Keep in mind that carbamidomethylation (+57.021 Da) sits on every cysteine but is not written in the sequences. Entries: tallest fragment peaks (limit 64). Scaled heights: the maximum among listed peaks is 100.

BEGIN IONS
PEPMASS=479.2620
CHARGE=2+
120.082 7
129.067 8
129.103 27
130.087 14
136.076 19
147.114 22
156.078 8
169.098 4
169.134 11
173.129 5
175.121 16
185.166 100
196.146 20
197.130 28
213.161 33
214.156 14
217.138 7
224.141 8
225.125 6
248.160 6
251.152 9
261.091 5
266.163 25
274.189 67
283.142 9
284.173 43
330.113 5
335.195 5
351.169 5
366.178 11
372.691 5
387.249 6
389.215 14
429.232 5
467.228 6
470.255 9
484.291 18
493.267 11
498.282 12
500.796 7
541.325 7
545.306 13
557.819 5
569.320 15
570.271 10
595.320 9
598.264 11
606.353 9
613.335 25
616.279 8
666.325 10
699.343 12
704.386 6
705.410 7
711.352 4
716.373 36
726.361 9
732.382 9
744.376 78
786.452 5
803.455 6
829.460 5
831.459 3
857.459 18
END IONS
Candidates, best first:
1. QLGNGVDVR (high)
Chemical formula: C39H68N14O14 | Calculated mass: 956.5039 Da | Mass error: +5.7 ppm | Backbone bonds with an ion: 6 of 8 | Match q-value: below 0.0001 | Measured neutral mass: 956.509 Da | Residues the ladder does not order: G3-N4, G5-V6
Peaks accounted for: 175.12: y1, 214.16: a2, 224.14: b2-H2O, 225.13: b2-NH3, 274.19: y2, 389.22: y3, 470.26: parent-H2O++, 545.31: y5, 666.33: b7-H2O, 699.34: y7-NH3, 716.37: y7, 829.46: y8

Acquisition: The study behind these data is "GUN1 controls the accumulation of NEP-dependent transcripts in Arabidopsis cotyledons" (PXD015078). Sampled organism(s): Arabidopsis thaliana. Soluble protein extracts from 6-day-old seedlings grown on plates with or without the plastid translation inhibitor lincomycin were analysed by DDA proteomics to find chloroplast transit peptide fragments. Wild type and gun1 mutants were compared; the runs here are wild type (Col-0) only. Conditions of this sample: strain: Col-0; genotype: wild type; material: seedlings (cotyledons); treatment: lincomycin; time: 6 days after sowing; extract: soluble protein fraction. Enzyme: trypsin. The mass spectrometer used for acquisition was Q Exactive.